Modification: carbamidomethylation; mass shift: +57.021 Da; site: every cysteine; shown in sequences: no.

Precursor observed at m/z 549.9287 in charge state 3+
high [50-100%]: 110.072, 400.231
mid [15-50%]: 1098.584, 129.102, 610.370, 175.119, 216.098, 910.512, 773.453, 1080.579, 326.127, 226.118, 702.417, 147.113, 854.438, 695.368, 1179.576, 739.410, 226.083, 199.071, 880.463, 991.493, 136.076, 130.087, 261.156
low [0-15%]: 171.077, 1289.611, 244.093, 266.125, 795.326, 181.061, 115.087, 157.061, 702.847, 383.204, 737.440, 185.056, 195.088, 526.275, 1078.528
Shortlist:
- NEPQTSHDEPIPQR, secure, 99%
Error: -0.4 ppm | Bond coverage: 9 of 13 | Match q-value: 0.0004 | Order not shown by the fragments: N1-E2, P3-Q4, P10-I11, P12-Q13
Ions assigned: Imm-H = 110.072; y1 = 175.119; a2 = 216.098; b2-H2O = 226.083; int. PQ = 226.118; b2 = 244.093; y3-NH3 = 383.204; y3 = 400.231; y5 = 610.370; y12(2+) = 702.847; y6 = 739.410; y7 = 854.438; y8 = 991.493; y9 = 1078.528; y10 = 1179.576

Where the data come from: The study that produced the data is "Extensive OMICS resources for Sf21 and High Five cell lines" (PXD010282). Species listed for the study: Spodoptera frugiperda and Trichoplusia ni. The sample: strain: Sf21; material: cells; extract: tryptic peptides, high pH reversed-phase prefractionated; method: MaxQuant Andromeda peak list, HCD FTMS. Peptides were produced with trypsin as the protease. Processing: isotope clusters collapsed and converted to charge 1; other peaks left as measured.